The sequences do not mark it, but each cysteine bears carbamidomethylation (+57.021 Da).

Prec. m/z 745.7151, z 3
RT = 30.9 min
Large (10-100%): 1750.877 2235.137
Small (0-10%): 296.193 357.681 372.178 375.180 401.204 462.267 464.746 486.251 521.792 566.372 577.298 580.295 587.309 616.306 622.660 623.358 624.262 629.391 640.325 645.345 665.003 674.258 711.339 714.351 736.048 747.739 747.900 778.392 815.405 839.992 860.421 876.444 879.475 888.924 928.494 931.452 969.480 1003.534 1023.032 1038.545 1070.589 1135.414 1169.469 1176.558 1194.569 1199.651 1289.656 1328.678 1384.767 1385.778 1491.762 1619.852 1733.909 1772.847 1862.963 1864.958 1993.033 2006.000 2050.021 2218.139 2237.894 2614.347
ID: LEEIMKYEASILTHDSSIR - 0.99
Modifications: none
Elemental formula: C97H159N25O33S
Monoisotopic mass: 2234.1253 Da
Error: -0.8 ppm
Intensity explained: 65%
Bonds covered: 13 of 18
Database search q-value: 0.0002
Protein: Fibrinogen gamma chain (FGG, P02679)
Protein positions: 116-134
Protein's organism: Homo sapiens
Annotated peaks: 2235.137 precursor, 1750.877 y15, 815.405 y7, 1491.762 y13, 714.351 y6, 464.746 y8²⁺, 928.494 y8, 1993.033 y17, 372.178 b3, 1194.569 b10, 1619.852 y14, 1328.678 y12, 462.267 y4, 577.298 y5, 1176.558 b10-H2O, 616.306 b5, 357.681 y6²⁺, 1199.651 y11, 401.204 internal EASI, 1289.656 b11-H2O

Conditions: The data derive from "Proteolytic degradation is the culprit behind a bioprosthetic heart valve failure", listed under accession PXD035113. Taxonomy: Homo sapiens. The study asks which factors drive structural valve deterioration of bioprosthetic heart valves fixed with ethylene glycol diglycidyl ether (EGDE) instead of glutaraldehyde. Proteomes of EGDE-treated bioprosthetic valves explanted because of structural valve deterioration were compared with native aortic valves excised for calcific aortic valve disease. The enzyme used for digestion was trypsin. Spectra from maXis.